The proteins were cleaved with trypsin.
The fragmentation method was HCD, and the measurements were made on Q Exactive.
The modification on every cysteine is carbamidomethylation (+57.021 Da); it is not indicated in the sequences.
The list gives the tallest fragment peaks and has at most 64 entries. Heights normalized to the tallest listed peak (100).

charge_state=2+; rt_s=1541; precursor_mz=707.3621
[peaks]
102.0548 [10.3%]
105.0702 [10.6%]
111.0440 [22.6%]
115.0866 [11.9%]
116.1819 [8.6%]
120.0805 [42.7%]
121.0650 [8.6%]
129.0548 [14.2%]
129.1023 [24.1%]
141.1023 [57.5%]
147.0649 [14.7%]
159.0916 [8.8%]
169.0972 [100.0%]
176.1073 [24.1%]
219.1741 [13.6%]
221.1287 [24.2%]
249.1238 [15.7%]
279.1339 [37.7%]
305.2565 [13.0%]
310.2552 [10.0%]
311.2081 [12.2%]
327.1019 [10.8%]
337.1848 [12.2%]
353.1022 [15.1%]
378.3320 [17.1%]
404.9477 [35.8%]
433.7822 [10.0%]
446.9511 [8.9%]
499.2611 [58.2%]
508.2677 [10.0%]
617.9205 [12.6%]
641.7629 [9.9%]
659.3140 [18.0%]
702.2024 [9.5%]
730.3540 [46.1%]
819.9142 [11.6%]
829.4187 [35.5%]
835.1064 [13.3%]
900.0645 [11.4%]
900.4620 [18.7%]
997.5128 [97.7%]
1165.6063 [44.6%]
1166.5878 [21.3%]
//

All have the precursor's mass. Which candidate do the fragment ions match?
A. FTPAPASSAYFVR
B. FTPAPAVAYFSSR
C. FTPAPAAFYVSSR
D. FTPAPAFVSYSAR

B
Matched b and y ions per candidate: 6 for A, 8 for B, 6 for C and 6 for D.

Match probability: 99%
Annotation: y5 659.3140; y6 730.3540; y7 829.4187; y8 900.4620; y9 997.5128; y9++ 499.2611; y11 1165.6063; b2 249.1238; a2 221.1287; imm F 120.0805